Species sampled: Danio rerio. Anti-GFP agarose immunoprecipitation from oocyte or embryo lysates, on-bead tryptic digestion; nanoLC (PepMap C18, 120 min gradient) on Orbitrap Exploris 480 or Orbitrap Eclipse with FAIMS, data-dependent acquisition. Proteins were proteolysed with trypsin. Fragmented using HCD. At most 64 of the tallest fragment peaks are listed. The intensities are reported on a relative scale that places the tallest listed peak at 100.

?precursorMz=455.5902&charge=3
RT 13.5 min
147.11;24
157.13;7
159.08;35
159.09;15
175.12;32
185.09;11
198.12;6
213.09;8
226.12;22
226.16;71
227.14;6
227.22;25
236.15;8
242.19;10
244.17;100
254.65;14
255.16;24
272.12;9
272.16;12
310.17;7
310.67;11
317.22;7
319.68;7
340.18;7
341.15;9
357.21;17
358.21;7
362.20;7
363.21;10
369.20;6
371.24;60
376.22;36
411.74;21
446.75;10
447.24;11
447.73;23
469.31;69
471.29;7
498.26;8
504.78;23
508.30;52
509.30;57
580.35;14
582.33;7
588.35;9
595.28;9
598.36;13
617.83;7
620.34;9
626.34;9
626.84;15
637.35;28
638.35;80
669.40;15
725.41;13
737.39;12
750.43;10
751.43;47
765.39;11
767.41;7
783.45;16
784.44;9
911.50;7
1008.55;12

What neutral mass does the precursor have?
A neutral mass of 1363.749 Da follows from (m/z − 1.00728) × 3.

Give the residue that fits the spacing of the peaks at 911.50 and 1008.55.
With a residue mass of 97.05, proline (P) matches the gap of 97.05.

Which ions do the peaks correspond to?
147.11 [y1], 244.17 [y2], 469.31 [y4], 598.36 [y5], 669.40 [y6], 783.45 [y7], 911.50 [y8], 1008.55 [y9], 504.78 [y9 2+], 626.34 [y11 2+], 242.19 [b2], 357.21 [b3], 582.33 [b5], 767.41 [b7], 226.16 [y2-H2O], 227.14 [y2-NH3], 580.35 [y5-H2O], 447.24 [y8-H2O 2+], 617.83 [y11-NH3 2+], 340.18 [b6-NH3 2+], 341.15 [int. DPQ]

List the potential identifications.
IKDPQNAEPKPK, probability 0.99
Another precursor seems to contribute: SAIEHPVR, charge 2, m/z 454.75; its peaks: 159.08 [b2], 175.12 [y1], 272.16 [b3], 371.24 [y3], 508.30 [y4], 637.35 [y5], 750.43 [y6]